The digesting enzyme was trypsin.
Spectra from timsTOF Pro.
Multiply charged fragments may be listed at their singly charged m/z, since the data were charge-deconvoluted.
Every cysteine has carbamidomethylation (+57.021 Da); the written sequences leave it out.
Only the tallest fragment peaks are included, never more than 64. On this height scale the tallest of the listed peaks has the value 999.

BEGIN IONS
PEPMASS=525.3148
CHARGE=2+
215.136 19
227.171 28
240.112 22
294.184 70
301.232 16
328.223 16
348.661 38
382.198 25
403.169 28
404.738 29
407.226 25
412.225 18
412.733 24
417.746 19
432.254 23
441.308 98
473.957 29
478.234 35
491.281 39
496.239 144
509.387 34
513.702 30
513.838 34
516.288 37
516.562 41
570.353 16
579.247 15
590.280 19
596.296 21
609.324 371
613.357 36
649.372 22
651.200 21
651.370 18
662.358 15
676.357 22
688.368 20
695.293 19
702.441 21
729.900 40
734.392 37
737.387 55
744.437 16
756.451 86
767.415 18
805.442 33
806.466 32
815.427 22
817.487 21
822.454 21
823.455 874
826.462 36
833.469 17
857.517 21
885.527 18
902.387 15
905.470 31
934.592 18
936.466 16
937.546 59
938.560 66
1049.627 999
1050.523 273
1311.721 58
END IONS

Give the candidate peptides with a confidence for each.
ILK[+86.0368]ISDFK
Confidence in the match: good, 90%
Not ruled out: -

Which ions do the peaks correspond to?
227.171: b2+, 240.112: y4-NH3++, 294.184: y2+, 328.223: int LK[+86.0368], 412.225: y6++, 441.308: b3+, 478.234: y4-H2O+, 496.239: y4+, 609.324: y5+, 756.451: b6+, 805.442: y6-H2O+, 823.455: y6+, 1049.627: parent+

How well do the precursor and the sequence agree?
The calculated value is m/z 525.3157, and the resulting error is -1.7 ppm.

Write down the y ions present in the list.
y2, y4, y5 and y6.

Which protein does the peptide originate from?
Interferon-induced very large GTPase 1 (Gvin1, Q80SU7), residues 1715 to 1722.